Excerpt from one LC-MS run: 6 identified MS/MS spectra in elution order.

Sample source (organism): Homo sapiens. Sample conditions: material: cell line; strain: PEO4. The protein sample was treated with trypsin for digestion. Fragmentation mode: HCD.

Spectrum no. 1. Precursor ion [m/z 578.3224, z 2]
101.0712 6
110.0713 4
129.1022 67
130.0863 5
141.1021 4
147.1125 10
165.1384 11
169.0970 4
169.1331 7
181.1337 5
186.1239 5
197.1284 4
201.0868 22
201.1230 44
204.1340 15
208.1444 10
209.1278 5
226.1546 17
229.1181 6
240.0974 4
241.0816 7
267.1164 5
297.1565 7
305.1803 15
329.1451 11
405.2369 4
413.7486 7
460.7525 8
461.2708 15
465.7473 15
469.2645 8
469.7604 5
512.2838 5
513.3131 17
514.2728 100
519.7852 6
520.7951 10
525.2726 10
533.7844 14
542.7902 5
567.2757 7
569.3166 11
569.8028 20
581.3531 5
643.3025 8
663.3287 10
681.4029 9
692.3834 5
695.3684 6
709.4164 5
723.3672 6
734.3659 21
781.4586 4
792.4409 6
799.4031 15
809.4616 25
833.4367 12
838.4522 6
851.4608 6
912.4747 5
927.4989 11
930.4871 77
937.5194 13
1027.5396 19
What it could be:
1. KPPVASN[Deamidated]GVTGK, probability 0.99
Mods: deamidation on N7
Error: +0.6 ppm
Bonds covered: 9 of 11
Organism: Homo sapiens
Observed mass: 1154.630 Da
Assigned peaks:
101.0712 6 ?
110.0713 4 ?
129.1022 67 y1-H2O
130.0863 5 y1-NH3
141.1021 4 ?
147.1125 10 y1
165.1384 11 ?
169.0970 4 ?
169.1331 7 PV-CO internal
181.1337 5 ?
186.1239 5 y2-H2O
197.1284 4 PV internal
201.0868 22 ?
201.1230 44 VT internal
204.1340 15 y2
208.1444 10 b2-H2O
209.1278 5 b2-NH3
226.1546 17 b2
229.1181 6 ?
240.0974 4 ?
241.0816 7 ?
267.1164 5 ?
297.1565 7 ?
305.1803 15 y3
329.1451 11 ?
405.2369 4 ?
413.7486 7 ?
460.7525 8 ?
461.2708 15 y5
465.7473 15 y10²⁺
469.2645 8 ?
469.7604 5 ?
512.2838 5 ?
513.3131 17 ?
514.2728 100 y11²⁺
519.7852 6 ?
520.7951 10 ?
525.2726 10 ?
533.7844 14 ?
542.7902 5 ?
567.2757 7 PPVASN[Deamidated] internal
569.3166 11 precursor-H2O²⁺
569.8028 20 precursor-NH3²⁺
581.3531 5 ?
643.3025 8 ?
663.3287 10 y7
681.4029 9 ?
692.3834 5 ?
695.3684 6 b7
709.4164 5 ?
723.3672 6 ?
734.3659 21 y8
781.4586 4 ?
792.4409 6 ?
799.4031 15 ?
809.4616 25 ?
833.4367 12 y9
838.4522 6 ?
851.4608 6 b9
912.4747 5 y10-H2O
927.4989 11 ?
930.4871 77 y10
937.5194 13 ?
1027.5396 19 y11

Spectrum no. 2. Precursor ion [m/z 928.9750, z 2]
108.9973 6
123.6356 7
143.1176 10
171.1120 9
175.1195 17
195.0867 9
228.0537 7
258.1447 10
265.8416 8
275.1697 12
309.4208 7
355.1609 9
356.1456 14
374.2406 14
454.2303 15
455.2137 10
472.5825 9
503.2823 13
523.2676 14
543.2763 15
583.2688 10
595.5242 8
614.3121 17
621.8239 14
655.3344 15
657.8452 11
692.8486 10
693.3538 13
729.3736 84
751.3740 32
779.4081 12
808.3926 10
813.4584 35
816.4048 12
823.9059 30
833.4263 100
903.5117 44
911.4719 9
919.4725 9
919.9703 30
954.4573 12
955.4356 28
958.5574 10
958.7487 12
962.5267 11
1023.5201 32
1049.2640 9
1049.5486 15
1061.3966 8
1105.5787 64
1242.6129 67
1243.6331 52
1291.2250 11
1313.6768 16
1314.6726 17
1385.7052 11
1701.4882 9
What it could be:
1. AVETAAAHGSKPNVYANR at M+1, probability 0.90
Mods: none
Bonds covered: 9 of 17
Organism: Homo sapiens
Observed mass: 1855.935 Da (M+1 peak)
Assigned peaks:
108.9973 6 ?
123.6356 7 ?
143.1176 10 a2
171.1120 9 b2
175.1195 17 y1
195.0867 9 HG internal
228.0537 7 ?
258.1447 10 ?
265.8416 8 ?
275.1697 12 ?
309.4208 7 ?
355.1609 9 ?
356.1456 14 ?
374.2406 14 ?
454.2303 15 b5-H2O
455.2137 10 ?
472.5825 9 ?
503.2823 13 ?
523.2676 14 y4
543.2763 15 b6
583.2688 10 ?
595.5242 8 ?
614.3121 17 b7
621.8239 14 y11²⁺
655.3344 15 ?
657.8452 11 ?
692.8486 10 y13²⁺
693.3538 13 y13²⁺ isotope
729.3736 84 ?
751.3740 32 b8
779.4081 12 ?
808.3926 10 b9
813.4584 35 ?
816.4048 12 y7-NH3
823.9059 30 ?
833.4263 100 y7
903.5117 44 ?
911.4719 9 ?
919.4725 9 precursor-H2O²⁺
919.9703 30 precursor-NH3²⁺
954.4573 12 ?
955.4356 28 ?
958.5574 10 ?
958.7487 12 ?
962.5267 11 ?
1023.5201 32 b11
1049.2640 9 ?
1049.5486 15 ?
1061.3966 8 ?
1105.5787 64 y10
1242.6129 67 y11
1243.6331 52 ?
1291.2250 11 ?
1313.6768 16 y12
1314.6726 17 y12 isotope
1385.7052 11 ?
1701.4882 9 ?

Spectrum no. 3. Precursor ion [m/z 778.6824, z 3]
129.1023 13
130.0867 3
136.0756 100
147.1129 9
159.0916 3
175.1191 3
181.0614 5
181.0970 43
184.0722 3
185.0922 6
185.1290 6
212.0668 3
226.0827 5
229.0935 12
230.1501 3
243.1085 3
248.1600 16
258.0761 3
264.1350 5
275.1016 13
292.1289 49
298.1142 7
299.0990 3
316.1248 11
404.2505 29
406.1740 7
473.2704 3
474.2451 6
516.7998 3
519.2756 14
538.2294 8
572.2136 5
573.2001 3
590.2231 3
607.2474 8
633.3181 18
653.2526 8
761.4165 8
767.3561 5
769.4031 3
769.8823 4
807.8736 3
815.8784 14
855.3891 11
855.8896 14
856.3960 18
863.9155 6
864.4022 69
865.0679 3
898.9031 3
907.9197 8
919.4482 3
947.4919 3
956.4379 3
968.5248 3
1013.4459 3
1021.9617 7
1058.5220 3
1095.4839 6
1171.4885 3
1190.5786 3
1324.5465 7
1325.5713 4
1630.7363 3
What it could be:
1. YQNNSPPNNDDQWKNN[Deamidated]GVTK, probability 0.98
Mods: deamidation on N16
Error: -2.4 ppm
Bonds covered: 14 of 19
Organism: Homo sapiens
Observed mass: 2333.025 Da
Assigned peaks:
129.1023 13 y1-H2O
130.0867 3 y1-NH3
136.0756 100 imm(Y)
147.1129 9 y1
159.0916 3 imm(W)
175.1191 3 ?
181.0614 5 ?
181.0970 43 ?
184.0722 3 ?
185.0922 6 SP internal
185.1290 6 ?
212.0668 3 ?
226.0827 5 ?
229.0935 12 NN internal
230.1501 3 y2-H2O
243.1085 3 QN internal
248.1600 16 y2
258.0761 3 ?
264.1350 5 a2
275.1016 13 b2-NH3
292.1289 49 b2
298.1142 7 NNS-H2O internal
299.0990 3 ?
316.1248 11 NNS internal
404.2505 29 y4
406.1740 7 b3
473.2704 3 ?
474.2451 6 y8²⁺
516.7998 3 ?
519.2756 14 y5
538.2294 8 PPNND internal
572.2136 5 ?
573.2001 3 ?
590.2231 3 b5-NH3
607.2474 8 b5
633.3181 18 y6
653.2526 8 PPNNDD internal
761.4165 8 y7
767.3561 5 y13²⁺
769.4031 3 ?
769.8823 4 ?
807.8736 3 ?
815.8784 14 y14²⁺
855.3891 11 y15-H2O²⁺
855.8896 14 y15-NH3²⁺
856.3960 18 y15-NH3²⁺ isotope
863.9155 6 ?
864.4022 69 y15²⁺
865.0679 3 ?
898.9031 3 y16-H2O²⁺
907.9197 8 y16²⁺
919.4482 3 ?
947.4919 3 y8
956.4379 3 y17-NH3²⁺
968.5248 3 ?
1013.4459 3 y18-NH3²⁺
1021.9617 7 y18²⁺
1058.5220 3 y9-NH3
1095.4839 6 ?
1171.4885 3 ?
1190.5786 3 y10
1324.5465 7 ?
1325.5713 4 ?
1630.7363 3 y14

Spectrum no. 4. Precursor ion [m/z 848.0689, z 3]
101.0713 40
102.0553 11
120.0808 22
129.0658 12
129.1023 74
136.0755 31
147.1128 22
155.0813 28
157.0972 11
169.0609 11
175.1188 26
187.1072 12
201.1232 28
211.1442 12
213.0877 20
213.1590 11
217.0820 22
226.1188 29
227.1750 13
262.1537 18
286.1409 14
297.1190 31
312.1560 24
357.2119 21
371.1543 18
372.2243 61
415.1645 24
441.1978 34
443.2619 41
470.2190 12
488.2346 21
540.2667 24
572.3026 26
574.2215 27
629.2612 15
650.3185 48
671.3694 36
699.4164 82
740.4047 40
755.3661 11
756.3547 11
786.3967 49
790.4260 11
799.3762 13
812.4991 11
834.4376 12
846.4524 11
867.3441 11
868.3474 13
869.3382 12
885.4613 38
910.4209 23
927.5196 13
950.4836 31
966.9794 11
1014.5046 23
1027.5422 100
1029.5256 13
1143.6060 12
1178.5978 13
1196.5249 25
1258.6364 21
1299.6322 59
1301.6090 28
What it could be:
1. TDVTAPDVEVSQPGMEVDVEAPGAK at M+1, probability 0.90
Mods: none
Bonds covered: 12 of 24
Organism: Homo sapiens
Observed mass: 2541.185 Da (M+1 peak)
Assigned peaks:
101.0713 40 imm(Q)
102.0553 11 imm(E)
120.0808 22 ?
129.0658 12 ?
129.1023 74 y1-H2O
136.0755 31 ?
147.1128 22 y1
155.0813 28 ?
157.0972 11 ?
169.0609 11 ?
175.1188 26 ?
187.1072 12 ?
201.1232 28 y2-NH3
211.1442 12 ?
213.0877 20 ?
213.1590 11 ?
217.0820 22 b2
226.1188 29 APG internal
227.1750 13 ?
262.1537 18 ?
286.1409 14 ?
297.1190 31 ?
312.1560 24 PDV internal
357.2119 21 ?
371.1543 18 ?
372.2243 61 y4
415.1645 24 PGME internal
441.1978 34 PDVE internal
443.2619 41 y5
470.2190 12 b5-H2O
488.2346 21 b5
540.2667 24 PDVEV internal
572.3026 26 y6
574.2215 27 ?
629.2612 15 PGMEVD internal
650.3185 48 y13²⁺
671.3694 36 y7
699.4164 82 ?
740.4047 40 ?
755.3661 11 ?
756.3547 11 ?
786.3967 49 y8
790.4260 11 ?
799.3762 13 b8
812.4991 11 ?
834.4376 12 ?
846.4524 11 ?
867.3441 11 ?
868.3474 13 ?
869.3382 12 ?
885.4613 38 y9
910.4209 23 b9-H2O
927.5196 13 ?
950.4836 31 ?
966.9794 11 ?
1014.5046 23 y10
1027.5422 100 ?
1029.5256 13 ?
1143.6060 12 ?
1178.5978 13 ?
1196.5249 25 ?
1258.6364 21 ?
1299.6322 59 y13
1301.6090 28 ?

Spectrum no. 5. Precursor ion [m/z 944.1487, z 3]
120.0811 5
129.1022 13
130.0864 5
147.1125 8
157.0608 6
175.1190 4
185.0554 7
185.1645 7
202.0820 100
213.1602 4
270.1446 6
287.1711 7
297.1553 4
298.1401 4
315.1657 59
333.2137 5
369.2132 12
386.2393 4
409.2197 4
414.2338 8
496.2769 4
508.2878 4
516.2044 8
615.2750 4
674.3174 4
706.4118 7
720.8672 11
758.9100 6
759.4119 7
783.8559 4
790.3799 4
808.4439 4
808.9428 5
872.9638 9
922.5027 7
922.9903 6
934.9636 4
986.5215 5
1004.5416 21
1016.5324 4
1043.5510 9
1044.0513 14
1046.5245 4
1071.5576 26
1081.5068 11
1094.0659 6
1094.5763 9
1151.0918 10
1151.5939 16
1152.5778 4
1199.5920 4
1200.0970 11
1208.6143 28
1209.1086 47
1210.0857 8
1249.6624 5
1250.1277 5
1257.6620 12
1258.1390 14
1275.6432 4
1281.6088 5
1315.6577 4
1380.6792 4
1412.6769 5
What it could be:
1. SNLVDNTNQVEVLQRDPNSPLYSVK at M+1, probability 0.90
Mods: none
Bonds covered: 16 of 24
Observed mass: 2829.424 Da (M+1 peak)
Assigned peaks:
120.0811 5 ?
129.1022 13 y1-H2O
130.0864 5 y1-NH3
147.1125 8 y1
157.0608 6 ?
175.1190 4 ?
185.0554 7 b2-NH3
185.1645 7 LV-CO internal
202.0820 100 b2
213.1602 4 LV internal
270.1446 6 ?
287.1711 7 a3
297.1553 4 b3-H2O
298.1401 4 b3-NH3
315.1657 59 b3
333.2137 5 y3
369.2132 12 ?
386.2393 4 a4
409.2197 4 ?
414.2338 8 b4
496.2769 4 y4
508.2878 4 ?
516.2044 8 ?
615.2750 4 ?
674.3174 4 ?
706.4118 7 y6
720.8672 11 ?
758.9100 6 y13²⁺
759.4119 7 y13²⁺ isotope
783.8559 4 ?
790.3799 4 ?
808.4439 4 y14²⁺
808.9428 5 y14²⁺ isotope
872.9638 9 y15²⁺
922.5027 7 y16²⁺
922.9903 6 ?
934.9636 4 ?
986.5215 5 y17²⁺
1004.5416 21 y9
1016.5324 4 ?
1043.5510 9 y18²⁺
1044.0513 14 y18²⁺ isotope
1046.5245 4 ?
1071.5576 26 ?
1081.5068 11 ?
1094.0659 6 y19²⁺
1094.5763 9 y19²⁺ isotope
1151.0918 10 y20²⁺
1151.5939 16 y20²⁺ isotope
1152.5778 4 ?
1199.5920 4 y21-H2O²⁺
1200.0970 11 y21-NH3²⁺
1208.6143 28 y21²⁺
1209.1086 47 y21²⁺ isotope
1210.0857 8 ?
1249.6624 5 ?
1250.1277 5 ?
1257.6620 12 y11-H2O
1258.1390 14 y22²⁺
1275.6432 4 ?
1281.6088 5 ?
1315.6577 4 ?
1380.6792 4 ?
1412.6769 5 ?

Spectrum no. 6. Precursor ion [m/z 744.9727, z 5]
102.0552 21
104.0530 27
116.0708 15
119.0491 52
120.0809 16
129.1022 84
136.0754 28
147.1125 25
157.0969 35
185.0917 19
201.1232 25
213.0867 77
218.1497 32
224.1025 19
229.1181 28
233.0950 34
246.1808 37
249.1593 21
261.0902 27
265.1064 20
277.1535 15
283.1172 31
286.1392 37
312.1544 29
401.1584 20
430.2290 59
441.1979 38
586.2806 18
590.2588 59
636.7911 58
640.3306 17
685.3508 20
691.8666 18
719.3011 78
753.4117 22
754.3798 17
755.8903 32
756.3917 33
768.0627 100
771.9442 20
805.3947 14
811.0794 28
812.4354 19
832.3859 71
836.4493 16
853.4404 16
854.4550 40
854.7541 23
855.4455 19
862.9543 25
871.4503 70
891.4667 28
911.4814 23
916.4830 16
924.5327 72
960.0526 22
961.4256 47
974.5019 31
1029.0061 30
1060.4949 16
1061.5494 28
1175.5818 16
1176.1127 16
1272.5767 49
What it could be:
1. VKGDADVSVPKLEGDLTGPSVGVEVPDVELEC[Carbamidomethyl]PDAK, probability 0.90
Mods: carbamidomethylation on C32
Error: -4.8 ppm
Bonds covered: 17 of 35
Organism: Homo sapiens
Observed mass: 3719.827 Da
Assigned peaks:
102.0552 21 imm(E)
104.0530 27 ?
116.0708 15 ?
119.0491 52 ?
120.0809 16 ?
129.1022 84 y1-H2O
136.0754 28 ?
147.1125 25 y1
157.0969 35 VG internal
185.0917 19 PS internal
201.1232 25 y2-NH3
213.0867 77 PD internal
218.1497 32 y2
224.1025 19 ?
229.1181 28 DL internal
233.0950 34 ?
246.1808 37 ?
249.1593 21 ?
261.0902 27 ?
265.1064 20 ?
277.1535 15 ?
283.1172 31 ?
286.1392 37 ADV internal
312.1544 29 VPD internal
401.1584 20 ?
430.2290 59 y4
441.1979 38 EVPD internal
586.2806 18 b6
590.2588 59 y5
636.7911 58 y11²⁺
640.3306 17 PKLEGD internal
685.3508 20 b7
691.8666 18 ?
719.3011 78 y6
753.4117 22 ?
754.3798 17 ?
755.8903 32 b15²⁺
756.3917 33 b15²⁺ isotope
768.0627 100 ?
771.9442 20 ?
805.3947 14 ?
811.0794 28 ?
812.4354 19 b16²⁺
832.3859 71 y7
836.4493 16 ?
853.4404 16 b9-H2O
854.4550 40 ?
854.7541 23 ?
855.4455 19 ?
862.9543 25 b17²⁺
871.4503 70 b9
891.4667 28 b18²⁺
911.4814 23 ?
916.4830 16 ?
924.5327 72 ?
960.0526 22 ?
961.4256 47 y8
974.5019 31 b20-H2O²⁺
1029.0061 30 ?
1060.4949 16 y9
1061.5494 28 b22²⁺
1175.5818 16 ?
1176.1127 16 ?
1272.5767 49 y11